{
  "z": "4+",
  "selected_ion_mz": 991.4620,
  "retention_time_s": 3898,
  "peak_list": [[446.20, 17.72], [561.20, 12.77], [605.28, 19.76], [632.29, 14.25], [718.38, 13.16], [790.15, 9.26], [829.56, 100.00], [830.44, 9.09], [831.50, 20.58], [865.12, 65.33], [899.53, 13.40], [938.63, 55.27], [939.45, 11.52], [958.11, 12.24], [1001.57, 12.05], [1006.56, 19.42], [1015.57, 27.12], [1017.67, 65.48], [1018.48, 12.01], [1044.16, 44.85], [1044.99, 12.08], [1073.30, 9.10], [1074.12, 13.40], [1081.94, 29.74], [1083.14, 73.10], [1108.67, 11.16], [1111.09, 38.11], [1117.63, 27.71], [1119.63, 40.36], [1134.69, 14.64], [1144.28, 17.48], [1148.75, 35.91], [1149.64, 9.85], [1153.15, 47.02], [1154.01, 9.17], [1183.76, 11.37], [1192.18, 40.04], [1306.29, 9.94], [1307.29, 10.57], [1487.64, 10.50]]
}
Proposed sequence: YRGDQDATMSILDISMMTGFAPDTDDLKQLAN[+0.9840]GVDR as its M+1 isotope 90%
Modified residues: deamidation on N32
Elemental formula: C166H265N45O61S3
Theoretical neutral mass: 3960.8180 Da
Matched intensity: 77%
Backbone bonds with an ion: 14 of 35
Stretches of unproven order: Y1-L12, D13-I14, P22-L27, K28-Q29, G33-R36
Annotation:
ion	m/z
y4	446.20
y5	561.20
y6	632.29
b6-NH3	718.38
y15++	829.56
y16++	865.12
b16++	899.53
y17++	938.63
y18-H2O++	958.11
y9	1001.57
b18-H2O++	1006.56
b18++	1015.57
y19++	1017.67
b19++	1044.16
b29+++	1073.30
y20-H2O++	1074.12
y20++	1083.14
b20-H2O++	1108.67
b30+++	1111.09
b20++	1117.63
b31+++	1134.69
y21++	1148.75
b21++	1153.15
y22++	1192.18
y24++	1306.29

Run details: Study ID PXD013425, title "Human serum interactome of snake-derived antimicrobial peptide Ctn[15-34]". Sample organism: Homo sapiens. Digestion protease: trypsin. Precursors were fragmented using CID; instrument: LTQ Orbitrap Velos. Fragment masses are of low resolution, good to about 0.5 m/z.